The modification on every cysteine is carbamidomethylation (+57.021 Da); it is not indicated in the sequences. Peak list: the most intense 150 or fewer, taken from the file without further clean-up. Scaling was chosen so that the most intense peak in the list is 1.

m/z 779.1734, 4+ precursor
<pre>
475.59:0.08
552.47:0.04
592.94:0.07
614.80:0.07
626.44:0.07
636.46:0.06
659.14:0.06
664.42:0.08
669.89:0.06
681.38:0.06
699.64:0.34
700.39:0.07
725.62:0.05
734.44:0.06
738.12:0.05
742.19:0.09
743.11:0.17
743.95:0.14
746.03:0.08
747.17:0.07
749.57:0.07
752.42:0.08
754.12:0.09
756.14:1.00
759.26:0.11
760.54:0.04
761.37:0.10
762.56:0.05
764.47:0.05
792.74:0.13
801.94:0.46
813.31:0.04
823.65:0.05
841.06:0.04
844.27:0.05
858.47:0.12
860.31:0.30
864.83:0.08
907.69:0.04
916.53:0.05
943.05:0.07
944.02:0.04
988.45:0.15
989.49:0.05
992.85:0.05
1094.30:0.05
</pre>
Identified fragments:
- 759.26: y_7
- 860.31: y_8
- 801.94: y_16^2
- 858.47: y_17^2
- 664.42: b_13^2
- 756.14: b_15^2
- 988.45: b_21-18^2
Peptide: IIDLATLTGACVVALGPSIAGIFTPSDELAK, probability 90%
Mods: only the fixed ones
Formula: C140H233N33O44S
Calculated mass: 3112.6730 Da
Cleavages seen: 5 of 30
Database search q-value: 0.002
Taxon: Oryza sativa
Order not shown by the fragments: I1-V13, G16-F23, P25-K31

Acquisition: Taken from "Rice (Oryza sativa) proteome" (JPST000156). The sample material stems from Oryza sativa. The sample: material: undifferentiated cultured cells; extract: tryptic digest; fraction: IEF fraction 1. Protease for the digest: trypsin. Data were collected on LTQ Orbitrap. Low-resolution MS/MS; allow 0.5 m/z on fragment masses.